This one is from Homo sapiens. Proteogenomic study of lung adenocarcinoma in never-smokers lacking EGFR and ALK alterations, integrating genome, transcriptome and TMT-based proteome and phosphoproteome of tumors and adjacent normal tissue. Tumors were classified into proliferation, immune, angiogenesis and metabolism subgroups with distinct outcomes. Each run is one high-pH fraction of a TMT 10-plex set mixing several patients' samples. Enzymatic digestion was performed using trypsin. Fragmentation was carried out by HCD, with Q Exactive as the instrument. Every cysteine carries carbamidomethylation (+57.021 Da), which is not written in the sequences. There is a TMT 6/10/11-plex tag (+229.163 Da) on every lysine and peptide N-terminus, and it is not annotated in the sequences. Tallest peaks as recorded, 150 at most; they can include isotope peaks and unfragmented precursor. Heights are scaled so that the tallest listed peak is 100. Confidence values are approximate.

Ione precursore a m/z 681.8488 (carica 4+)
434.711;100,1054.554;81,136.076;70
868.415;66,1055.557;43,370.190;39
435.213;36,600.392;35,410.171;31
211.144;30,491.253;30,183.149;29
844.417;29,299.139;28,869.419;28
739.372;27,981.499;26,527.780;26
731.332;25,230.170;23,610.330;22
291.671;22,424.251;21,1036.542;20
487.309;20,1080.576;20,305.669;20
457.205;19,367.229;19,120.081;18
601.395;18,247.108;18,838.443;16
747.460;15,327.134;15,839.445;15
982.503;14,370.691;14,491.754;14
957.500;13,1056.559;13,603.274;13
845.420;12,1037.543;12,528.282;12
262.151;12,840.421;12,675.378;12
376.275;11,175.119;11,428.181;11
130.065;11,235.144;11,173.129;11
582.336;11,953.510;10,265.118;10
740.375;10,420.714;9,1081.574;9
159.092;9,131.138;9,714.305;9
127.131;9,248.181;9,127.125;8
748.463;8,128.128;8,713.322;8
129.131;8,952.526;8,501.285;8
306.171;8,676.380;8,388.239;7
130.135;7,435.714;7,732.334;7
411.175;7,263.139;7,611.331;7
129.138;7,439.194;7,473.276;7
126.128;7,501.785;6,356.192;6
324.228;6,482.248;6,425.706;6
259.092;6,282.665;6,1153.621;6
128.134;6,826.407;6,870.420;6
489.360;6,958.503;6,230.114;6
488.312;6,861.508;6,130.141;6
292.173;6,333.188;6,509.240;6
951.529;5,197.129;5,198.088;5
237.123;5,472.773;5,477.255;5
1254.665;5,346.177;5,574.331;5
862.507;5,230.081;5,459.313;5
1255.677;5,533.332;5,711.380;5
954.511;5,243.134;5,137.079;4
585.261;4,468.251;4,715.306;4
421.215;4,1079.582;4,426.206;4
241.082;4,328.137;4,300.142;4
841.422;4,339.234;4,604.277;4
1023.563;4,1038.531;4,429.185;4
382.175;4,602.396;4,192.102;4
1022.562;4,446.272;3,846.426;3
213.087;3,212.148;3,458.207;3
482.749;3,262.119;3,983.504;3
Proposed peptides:
1. HGWEELVYYTVPLIQEM[+15.9949]ESR (90%)
Chemical formula: C121[13C]4H187N28[15N]O37S; Theoretical neutral mass: 2723.3468 Da; Mass error: +7.1 ppm; Backbone bonds with an ion: 9 of 19; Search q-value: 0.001; Species: Homo sapiens; Measured neutral mass: 2723.366 Da; Residues the ladder does not order: Y8-E18
Annotation:
  126.13 reporter
  127.13 reporter
  127.13 reporter
  128.13 reporter
  128.13 reporter
  129.13 reporter
  129.14 reporter
  130.14 reporter
  130.14 reporter
  131.14 reporter
  136.08 imm Y
  137.08 imm Y isotope
  159.09 imm W
  175.12 y1
  230.17 intact tag
  262.15 y2
  305.67 b3++
  306.17 b3++ isotope
  324.23 internal PLI
  339.23 a1
  367.23 b1
  370.19 b4++
  370.69 b4++ isotope
  410.17 internal YYT-H2O
  411.18 internal YYT-H2O isotope
  424.25 b2
  425.71 b5-H2O++
  426.21 internal VYY
  428.18 internal YYT
  429.19 internal YYT isotope
  434.71 b5++
  435.21 b5++ isotope
  435.71 b5++ 2nd isotope
  482.25 b6-H2O++
  482.75 b6-H2O++ isotope
  491.25 b6++
  491.75 b6++ isotope
  582.34 a3
  603.27 y5-CH4SO
  604.28 y5-CH4SO isotope
  610.33 b3
  611.33 b3 isotope
  711.38 a4
  731.33 y6-CH4SO
  732.33 y6-CH4SO isotope
  739.37 b4
  740.38 b4 isotope
  840.42 a5
  841.42 a5 isotope
  844.42 y7-CH4SO
  845.42 y7-CH4SO isotope
  846.43 y7-CH4SO 2nd isotope
  868.42 b5
  869.42 b5 isotope
  870.42 b5 2nd isotope
  953.51 a6
  954.51 a6 isotope
  957.50 y8-CH4SO
  958.50 y8-CH4SO isotope
  981.50 b6
  982.50 b6 isotope
  983.50 b6 2nd isotope
  1054.55 y9-CH4SO
  1055.56 y9-CH4SO isotope
  1056.56 y9-CH4SO 2nd isotope
  1080.58 b7
  1081.57 b7 isotope
  1153.62 y10-CH4SO
  1254.67 y11-CH4SO
  1255.68 y11-CH4SO isotope